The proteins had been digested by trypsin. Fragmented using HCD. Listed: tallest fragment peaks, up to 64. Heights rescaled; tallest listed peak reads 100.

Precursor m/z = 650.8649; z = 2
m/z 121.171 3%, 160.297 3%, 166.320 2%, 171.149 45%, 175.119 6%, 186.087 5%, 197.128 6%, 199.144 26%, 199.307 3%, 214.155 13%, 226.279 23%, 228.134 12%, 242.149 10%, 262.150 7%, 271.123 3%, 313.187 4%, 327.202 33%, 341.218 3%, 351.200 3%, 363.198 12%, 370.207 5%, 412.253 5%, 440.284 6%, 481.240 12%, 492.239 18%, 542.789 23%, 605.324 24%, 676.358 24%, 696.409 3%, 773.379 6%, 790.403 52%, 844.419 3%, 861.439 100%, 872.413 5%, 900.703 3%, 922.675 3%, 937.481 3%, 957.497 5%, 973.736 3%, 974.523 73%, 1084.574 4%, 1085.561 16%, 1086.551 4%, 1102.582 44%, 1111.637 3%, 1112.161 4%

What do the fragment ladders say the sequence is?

The 2+ precursor ion, m/z 650.8649, has neutral mass 1299.715 Da.

Beginning at water plus a proton (19.018), read the y ions from the C-terminus:
y1 175.119: +156.101 = R
y2 262.150: +87.031 = S
y3 363.198: +101.048 = T
y4 492.239: +129.041 = E
y5 605.324: +113.085 = L/I
y6 676.358: +71.034 = A
y7 790.403: +114.045 = N
y8 861.439: +71.036 = A
y9 974.523: +113.084 = L/I
y10 1102.582: +128.059 = Q
MH+ minus the last y ion: 198.14 = maybe V + V

We read the b series from the N-terminus, starting from a proton (1.007):
b2 199.144: +198.137 = maybe V + V
b3 327.202: +128.058 = Q
b4 440.284: +113.082 = L/I

These singly charged ions give only part of the sequence: <gap 198.137>QLANALETSR. Read L as L or I.

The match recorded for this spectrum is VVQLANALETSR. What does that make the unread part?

Gap 198.137 -> VV (198.137)
Calculated mass 1299.715 Da; observed 1299.715 Da.

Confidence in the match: secure, 99%
Peak annotations: y1 (175.119) | y2 (262.150) | y3 (363.198) | y4 (492.239) | y5 (605.324) | y6 (676.358) | y7 (790.403) | y8 (861.439) | y9 (974.523) | y10 (1102.582) | b2 (199.144) | b3 (327.202) | b4 (440.284) | y7-NH3 (773.379) | y8-NH3 (844.419) | y9-NH3 (957.497) | y10-H2O (1084.574) | y10-NH3 (1085.561) | y10-H2O²⁺ (542.789) | a2 (171.149) | AN internal (186.087) | QL-CO internal (214.155) | VQ internal (228.134) | QL internal (242.149) | QLA internal (313.187) | VQL internal (341.218) | LANA internal (370.207) | VQLA internal (412.253)